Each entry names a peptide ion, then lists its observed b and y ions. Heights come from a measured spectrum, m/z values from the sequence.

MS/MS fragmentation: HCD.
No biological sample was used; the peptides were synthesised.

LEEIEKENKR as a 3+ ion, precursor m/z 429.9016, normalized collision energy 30
#1 175.119 : 23 (y1)
#2 243.134 : 30 (b2)
#3 337.701 : 9 (y5++)
#4 372.177 : 6 (b3)
#5 402.222 : 13 (y6++)
#6 417.257 : 8 (y3)
#7 458.764 : 26 (y7++)
#8 523.285 : 86 (y8++)
#9 546.299 : 20 (y4)
#10 587.807 : 100 (y9++)
#11 674.394 : 22 (y5)
#12 803.437 : 21 (y6)
#13 916.521 : 5 (y7)

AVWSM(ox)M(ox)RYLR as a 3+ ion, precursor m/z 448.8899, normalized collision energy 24
#1 171.113 : 9 (b2)
#2 175.119 : 1 (y1)
#3 357.192 : 1 (b3)
#4 377.705 : 1 (y5++)
#5 451.223 : 1 (y6++)
#6 494.739 : 17 (y7++)
#7 587.778 : 100 (y8++)
#8 637.313 : 2 (y9++)

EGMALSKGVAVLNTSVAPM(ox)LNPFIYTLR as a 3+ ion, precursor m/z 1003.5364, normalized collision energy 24
#1 175.119 : 3 (y1)
#2 187.071 : 1 (b2)
#3 288.203 : 2 (y2)
#4 318.112 : 2 (b3)
#5 359.184 : 2 (b7++)
#6 389.149 : 3 (b4)
#7 389.251 : 7 (y3)
#8 472.747 : 1 (b10++)
#9 502.233 : 5 (b5)
#10 512.285 : 1 (y8++)
#11 522.281 : 3 (b11++)
#12 552.314 : 16 (y4)
#13 578.823 : 3 (b12++)
#14 589.265 : 2 (b6)
#15 635.845 : 7 (b13++)
#16 642.344 : 1 (y10++)
#17 665.398 : 2 (y5)
#18 686.369 : 16 (b14++)
#19 690.871 : 100 (y11++)
#20 717.360 : 3 (b7)
#21 726.389 : 32 (y12++)
#22 729.885 : 6 (b15++)
#23 774.381 : 1 (b8)
#24 775.924 : 1 (y13++)
#25 779.419 : 3 (b16++)
#26 812.466 : 1 (y6)
#27 814.937 : 10 (b17++)
#28 819.440 : 1 (y14++)
#29 863.464 : 1 (b18++)
#30 869.963 : 1 (y15++)
#31 873.450 : 5 (b9)
#32 909.519 : 18 (y7)
#33 926.985 : 1 (y16++)
#34 936.982 : 1 (b19++)
#35 944.487 : 5 (b10)
#36 983.527 : 1 (y17++)
#37 993.524 : 1 (b20++)
#38 1023.562 : 9 (y8)
#39 1043.555 : 9 (b11)
#40 1050.545 : 2 (b21++)
#41 1136.646 : 4 (y9)
#42 1156.639 : 5 (b12)
#43 1172.606 : 1 (b23++)
#44 1229.148 : 1 (b24++)
#45 1254.188 : 1 (y23++)
#46 1270.682 : 2 (b13)
#47 1283.682 : 2 (y10)
#48 1310.679 : 1 (b25++)
#49 1371.730 : 1 (b14)
#50 1380.734 : 49 (y11)
#51 1451.771 : 14 (y12)
#52 1458.762 : 1 (b15)
#53 1550.840 : 2 (y13)
#54 1557.830 : 5 (b16)
#55 1628.868 : 10 (b17)
#56 1637.872 : 1 (y14)

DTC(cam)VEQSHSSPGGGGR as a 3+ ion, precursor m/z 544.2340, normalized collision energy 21
#1 217.082 : 56 (b2)
#2 250.632 : 25 (y6++)
#3 377.113 : 23 (b3)
#4 449.710 : 16 (y10++)
#5 476.181 : 13 (b4)
#6 500.258 : 36 (y6)
#7 513.739 : 26 (y11++)
#8 578.260 : 76 (y12++)
#9 627.795 : 100 (y13++)
#10 707.810 : 96 (y14++)

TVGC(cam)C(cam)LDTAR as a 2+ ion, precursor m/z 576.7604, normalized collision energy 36
#1 175.119 : 10 (y1)
#2 201.123 : 16 (b2)
#3 246.156 : 4 (y2)
#4 258.145 : 4 (b3)
#5 347.204 : 25 (y3)
#6 368.176 : 1 (y6++)
#7 448.192 : 3 (y7++)
#8 462.231 : 14 (y4)
#9 575.315 : 15 (y5)
#10 735.345 : 30 (y6)
#11 895.376 : 10 (y7)
#12 952.398 : 100 (y8)
#13 1051.466 : 2 (y9)

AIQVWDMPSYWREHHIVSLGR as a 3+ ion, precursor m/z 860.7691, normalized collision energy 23
#1 185.128 : 11 (b2)
#2 313.187 : 48 (b3)
#3 412.255 : 15 (b4)
#4 695.379 : 38 (y11++)
#5 713.362 : 6 (b6)
#6 844.402 : 8 (b7)
#7 868.953 : 33 (y14++)
#8 934.473 : 24 (y15++)
#9 991.986 : 36 (y16++)
#10 1085.026 : 100 (y17++)
#11 1134.560 : 46 (y18++)
#12 1198.589 : 15 (y19++)

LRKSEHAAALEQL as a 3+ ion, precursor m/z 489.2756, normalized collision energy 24
#1 132.102 : 19 (y1)
#2 260.160 : 6 (y2)
#3 270.192 : 1 (b2)
#4 376.214 : 1 (b6++)
#5 389.203 : 1 (y3)
#6 411.733 : 1 (b7++)
#7 447.251 : 4 (b8++)
#8 482.770 : 24 (b9++)
#9 539.312 : 66 (b10++)
#10 603.833 : 100 (b11++)
#11 667.862 : 59 (b12++)
#12 676.868 : 1 (y12++)
#13 751.421 : 1 (b6)
#14 822.458 : 1 (b7)
#15 893.495 : 1 (b8)
#16 1206.659 : 1 (b11)

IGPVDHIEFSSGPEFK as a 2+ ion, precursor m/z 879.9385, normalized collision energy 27
#1 147.113 : 15 (y1)
#2 268.166 : 9 (b3)
#3 294.181 : 43 (y2)
#4 367.234 : 8 (b4)
#5 482.261 : 22 (b5)
#6 520.277 : 15 (y4)
#7 577.298 : 22 (y5)
#8 619.320 : 34 (b6)
#9 639.312 : 19 (y11++)
#10 664.330 : 15 (y6)
#11 668.830 : 3 (b13++)
#12 696.825 : 15 (y12++)
#13 732.404 : 39 (b7)
#14 733.352 : 15 (b14++)
#15 751.362 : 17 (y7)
#16 794.886 : 100 (y14++)
#17 806.886 : 5 (b15++)
#18 823.396 : 83 (y15++)
#19 861.446 : 19 (b8)
#20 898.430 : 31 (y8)
#21 1008.515 : 12 (b9)
#22 1027.473 : 54 (y9)
#23 1095.547 : 7 (b10)
#24 1140.557 : 34 (y10)
#25 1182.579 : 9 (b11)
#26 1239.600 : 9 (b12)
#27 1277.616 : 34 (y11)
#28 1392.643 : 28 (y12)
#29 1465.696 : 19 (b14)
#30 1491.711 : 4 (y13)
#31 1612.764 : 6 (b15)

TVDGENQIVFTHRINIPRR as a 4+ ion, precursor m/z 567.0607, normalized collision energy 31
#1 166.114 : 1 (y2++)
#2 175.119 : 12 (y1)
#3 201.123 : 18 (b2)
#4 316.150 : 3 (b3)
#5 373.172 : 1 (b4)
#6 428.273 : 2 (y3)
#7 437.258 : 1 (y10+++)
#8 462.796 : 1 (y7++)
#9 470.281 : 3 (y11+++)
#10 507.976 : 3 (y12+++)
#11 531.326 : 3 (y8++)
#12 550.662 : 2 (y13+++)
#13 581.849 : 5 (y9++)
#14 588.676 : 12 (y14+++)
#15 631.690 : 4 (y15+++)
#16 645.674 : 3 (b17+++)
#17 650.698 : 26 (y16+++)
#18 655.384 : 16 (y10++)
#19 689.040 : 100 (y17+++)
#20 704.918 : 24 (y11++)
#21 722.063 : 4 (y18+++)
#22 744.316 : 1 (b7)
#23 761.460 : 13 (y12++)
#24 825.489 : 5 (y13++)
#25 882.511 : 4 (y14++)

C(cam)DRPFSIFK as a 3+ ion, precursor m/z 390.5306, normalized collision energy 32
#1 147.113 : 96 (y1)
#2 204.136 : 3 (y3++)
#3 216.587 : 12 (b3++)
#4 265.113 : 4 (b4++)
#5 276.065 : 5 (b2)
#6 294.181 : 100 (y2)
#7 382.163 : 5 (b6++)
#8 407.265 : 10 (y3)
#9 432.166 : 38 (b3)
#10 447.763 : 14 (y7++)
#11 494.297 : 22 (y4)
#12 505.277 : 22 (y8++)
#13 641.366 : 5 (y5)
#14 676.287 : 8 (b5)
#15 738.419 : 5 (y6)
#16 763.319 : 26 (b6)
#17 876.403 : 11 (b7)

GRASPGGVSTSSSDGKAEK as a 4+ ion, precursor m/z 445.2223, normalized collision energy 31
#1 147.113 : 7 (y1)
#2 186.603 : 1 (b4++)
#3 214.130 : 1 (b2)
#4 235.130 : 2 (b5++)
#5 238.147 : 1 (y4++)
#6 263.640 : 6 (b6++)
#7 266.658 : 7 (y5++)
#8 276.155 : 2 (y2)
#9 285.167 : 1 (b3)
#10 292.151 : 17 (b7++)
#11 324.172 : 1 (y6++)
#12 337.165 : 1 (y10+++)
#13 341.685 : 7 (b8++)
#14 347.193 : 7 (y3)
#15 366.175 : 1 (y11+++)
#16 367.688 : 5 (y7++)
#17 372.199 : 16 (b4)
#18 385.201 : 4 (b9++)
#19 399.198 : 1 (y12+++)
#20 411.204 : 10 (y8++)
#21 437.213 : 2 (y14+++)
#22 454.720 : 27 (y9++)
#23 469.252 : 1 (b5)
#24 469.563 : 1 (y15+++)
#25 475.287 : 1 (y4)
#26 505.243 : 12 (y10++)
#27 526.273 : 13 (b6)
#28 532.309 : 10 (y5)
#29 548.759 : 25 (y11++)
#30 566.273 : 1 (b13++)
#31 574.287 : 1 (y18+++)
#32 583.295 : 100 (b7)
#33 598.294 : 1 (y12++)
#34 626.804 : 1 (y13++)
#35 647.336 : 9 (y6)
#36 682.363 : 14 (b8)
#37 716.345 : 2 (b16++)
#38 734.368 : 17 (y7)
#39 769.395 : 1 (b9)
#40 821.400 : 16 (y8)
#41 908.432 : 20 (y9)
#42 1009.480 : 1 (y10)
#43 1096.512 : 1 (y11)

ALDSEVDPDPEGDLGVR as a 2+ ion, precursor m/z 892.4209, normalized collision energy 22
#1 175.119 : 6 (y1)
#2 185.128 : 3 (b2)
#3 274.187 : 2 (y2)
#4 300.155 : 6 (b3)
#5 331.209 : 8 (y3)
#6 387.187 : 7 (b4)
#7 421.722 : 1 (y8++)
#8 444.293 : 6 (y4)
#9 516.230 : 31 (b5)
#10 527.762 : 2 (y10++)
#11 559.320 : 2 (y5)
#12 585.275 : 2 (y11++)
#13 615.298 : 39 (b6)
#14 634.810 : 1 (y12++)
#15 699.331 : 1 (y13++)
#16 730.325 : 59 (b7)
#17 742.847 : 7 (y14++)
#18 745.384 : 1 (y7)
#19 800.360 : 6 (y15++)
#20 827.378 : 1 (b8)
#21 842.437 : 35 (y8)
#22 856.902 : 1 (y16++)
#23 942.405 : 10 (b9)
#24 957.464 : 5 (y9)
#25 1039.458 : 1 (b10)
#26 1054.516 : 100 (y10)
#27 1168.500 : 3 (b11)
#28 1169.543 : 70 (y11)
#29 1225.522 : 1 (b12)
#30 1268.612 : 27 (y12)
#31 1340.549 : 2 (b13)
#32 1397.654 : 4 (y13)
#33 1453.633 : 3 (b14)
#34 1484.686 : 3 (y14)
#35 1510.654 : 1 (b15)
#36 1599.713 : 2 (y15)
#37 1609.723 : 3 (b16)

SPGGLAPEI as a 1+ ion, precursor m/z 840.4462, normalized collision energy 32
#1 185.092 : 6 (b2)
#2 242.114 : 4 (b3)
#3 261.145 : 6 (y2)
#4 299.135 : 34 (b4)
#5 358.197 : 100 (y3)
#6 412.219 : 52 (b5)
#7 429.234 : 26 (y4)
#8 483.256 : 60 (b6)
#9 709.352 : 4 (b8)
#10 753.414 : 4 (y8)